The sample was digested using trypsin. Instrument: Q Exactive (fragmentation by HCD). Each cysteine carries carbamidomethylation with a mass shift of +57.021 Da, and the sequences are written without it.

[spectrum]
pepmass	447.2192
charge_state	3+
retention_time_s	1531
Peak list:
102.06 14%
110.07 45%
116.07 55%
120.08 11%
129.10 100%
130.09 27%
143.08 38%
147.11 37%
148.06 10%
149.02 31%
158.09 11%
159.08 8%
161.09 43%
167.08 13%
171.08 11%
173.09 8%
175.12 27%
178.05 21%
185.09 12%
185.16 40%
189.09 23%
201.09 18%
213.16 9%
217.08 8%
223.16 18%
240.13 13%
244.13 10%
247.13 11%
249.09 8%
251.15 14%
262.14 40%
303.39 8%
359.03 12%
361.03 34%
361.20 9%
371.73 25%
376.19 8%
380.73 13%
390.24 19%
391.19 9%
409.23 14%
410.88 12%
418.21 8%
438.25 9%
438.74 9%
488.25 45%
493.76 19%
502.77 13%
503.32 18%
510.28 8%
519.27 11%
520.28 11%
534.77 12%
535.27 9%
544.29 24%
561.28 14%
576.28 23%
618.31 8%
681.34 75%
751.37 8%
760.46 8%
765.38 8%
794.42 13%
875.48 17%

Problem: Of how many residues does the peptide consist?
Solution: The peptide is 11 residues long.

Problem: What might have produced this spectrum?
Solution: {"STM[Oxidation]EDEKLKDK": 0.99}

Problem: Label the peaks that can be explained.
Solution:
  147.11 y1 +K
  262.14 y2 +D
  390.24 y3 +K
  503.32 y4 +L
  760.46 y6 +EK
  380.73 y6 2+
  875.48 y7 +D
  438.25 y7 2+
  502.77 y8 2+ +E
  576.28 y9 2+ +M[Oxidation]
  189.09 b2 +ST
  129.10 y1-H2O
  130.09 y1-NH3
  244.13 y2-H2O
  371.73 y6-H2O 2+
  493.76 y8-H2O 2+
  544.29 y9-CH4SO 2+
  171.08 b2-H2O
  161.09 a2
  102.06 immonium E

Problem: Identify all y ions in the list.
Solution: y1, y2, y3, y4, y6, y7, y8 and y9.

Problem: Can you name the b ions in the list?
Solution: b2.